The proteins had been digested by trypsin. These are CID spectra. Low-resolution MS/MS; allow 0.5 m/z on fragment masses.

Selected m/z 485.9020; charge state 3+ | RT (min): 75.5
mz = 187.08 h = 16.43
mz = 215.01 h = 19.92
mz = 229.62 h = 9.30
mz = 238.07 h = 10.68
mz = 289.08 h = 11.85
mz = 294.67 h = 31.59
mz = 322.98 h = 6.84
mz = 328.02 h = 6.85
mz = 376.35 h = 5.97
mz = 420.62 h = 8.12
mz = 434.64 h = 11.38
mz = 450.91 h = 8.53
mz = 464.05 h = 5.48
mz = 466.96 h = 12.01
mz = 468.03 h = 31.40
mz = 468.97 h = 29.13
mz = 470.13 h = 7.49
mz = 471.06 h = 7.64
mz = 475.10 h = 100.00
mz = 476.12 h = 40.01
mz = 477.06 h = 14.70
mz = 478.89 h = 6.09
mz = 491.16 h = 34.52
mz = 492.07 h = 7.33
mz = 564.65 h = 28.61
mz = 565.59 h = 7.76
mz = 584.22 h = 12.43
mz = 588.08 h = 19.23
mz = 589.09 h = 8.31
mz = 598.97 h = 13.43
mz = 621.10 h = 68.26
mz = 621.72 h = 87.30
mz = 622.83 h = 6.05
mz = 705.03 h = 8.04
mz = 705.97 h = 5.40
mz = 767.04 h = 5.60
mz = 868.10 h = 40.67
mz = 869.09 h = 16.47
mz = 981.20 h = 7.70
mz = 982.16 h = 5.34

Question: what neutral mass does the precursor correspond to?
1454.684 Da, from (m/z − 1.00728) × 3.

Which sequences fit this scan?
- DVIFDDYLWNR | 99%

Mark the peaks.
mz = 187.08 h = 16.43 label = a2
mz = 215.01 h = 19.92 label = b2
mz = 229.62 h = 9.30 label = unknown
mz = 238.07 h = 10.68 label = y3(2+) or b4(2+)
mz = 289.08 h = 11.85 label = y2
mz = 294.67 h = 31.59 label = y4(2+)
mz = 322.98 h = 6.84 label = unknown
mz = 328.02 h = 6.85 label = b3
mz = 376.35 h = 5.97 label = y5(2+)
mz = 420.62 h = 8.12 label = unknown
mz = 434.64 h = 11.38 label = b7(2+)
mz = 450.91 h = 8.53 label = unknown
mz = 464.05 h = 5.48 label = unknown
mz = 466.96 h = 12.01 label = unknown
mz = 468.03 h = 31.40 label = unknown
mz = 468.97 h = 29.13 label = unknown
mz = 470.13 h = 7.49 label = unknown
mz = 471.06 h = 7.64 label = unknown
mz = 475.10 h = 100.00 label = y3 or b4
mz = 476.12 h = 40.01 label = unknown
mz = 477.06 h = 14.70 label = unknown
mz = 478.89 h = 6.09 label = unknown
mz = 491.16 h = 34.52 label = y7(2+) or b8(2+)
mz = 492.07 h = 7.33 label = unknown
mz = 564.65 h = 28.61 label = y8(2+)
mz = 565.59 h = 7.76 label = unknown
mz = 584.22 h = 12.43 label = b9(2+)
mz = 588.08 h = 19.23 label = y4
mz = 589.09 h = 8.31 label = y4+i
mz = 598.97 h = 13.43 label = unknown
mz = 621.10 h = 68.26 label = unknown
mz = 621.72 h = 87.30 label = y9(2+)
mz = 622.83 h = 6.05 label = unknown
mz = 705.03 h = 8.04 label = b6
mz = 705.97 h = 5.40 label = unknown
mz = 767.04 h = 5.60 label = unknown
mz = 868.10 h = 40.67 label = b7
mz = 869.09 h = 16.47 label = b7+i
mz = 981.20 h = 7.70 label = unknown
mz = 982.16 h = 5.34 label = unknown